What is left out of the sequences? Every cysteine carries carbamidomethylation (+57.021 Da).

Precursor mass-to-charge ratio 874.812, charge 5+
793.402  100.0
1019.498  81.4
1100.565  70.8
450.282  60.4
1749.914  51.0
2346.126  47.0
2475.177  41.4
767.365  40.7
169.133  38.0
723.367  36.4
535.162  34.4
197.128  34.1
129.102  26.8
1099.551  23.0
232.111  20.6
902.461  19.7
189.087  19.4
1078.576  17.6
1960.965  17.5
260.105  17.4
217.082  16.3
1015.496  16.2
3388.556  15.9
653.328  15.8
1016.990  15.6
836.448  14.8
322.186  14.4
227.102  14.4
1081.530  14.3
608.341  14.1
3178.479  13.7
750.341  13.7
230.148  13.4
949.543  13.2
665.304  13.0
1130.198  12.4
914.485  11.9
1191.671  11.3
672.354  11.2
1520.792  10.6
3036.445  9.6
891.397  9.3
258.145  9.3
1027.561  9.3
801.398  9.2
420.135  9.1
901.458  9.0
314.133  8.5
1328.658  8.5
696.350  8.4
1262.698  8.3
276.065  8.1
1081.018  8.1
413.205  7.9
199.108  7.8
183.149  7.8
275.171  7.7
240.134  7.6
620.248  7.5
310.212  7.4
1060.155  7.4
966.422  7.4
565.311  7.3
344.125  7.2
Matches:
1. SEPVINNDNPLESNDEKEGQEATCSRPQIVPEPMDFRK: highly likely, 90%
Bond coverage: 12 of 37
Stretches of unproven order: S1-E2, I5-K17, G19-Q20, E21-A22, T23-V30, P31-E32, F36-K38
Peak labels:
793.402	y6
1019.498	y8
1100.565	y9-H2O
450.282	y3
2346.126	y20
2475.177	y21
129.102	y1-H2O
189.087	a2
1960.965	y16
217.082	b2
653.328	int PVINND
314.133	b3
696.350	y5
1081.018	y18^2
413.205	b4
310.212	int PVI
966.422	b9-NH3
565.311	y4
344.125	int PMD

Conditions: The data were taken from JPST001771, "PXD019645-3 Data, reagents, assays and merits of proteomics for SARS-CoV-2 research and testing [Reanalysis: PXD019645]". Conditions of this sample: material: cells. For digestion, trypsin was used. Instrument for these spectra: Orbitrap Fusion Lumos.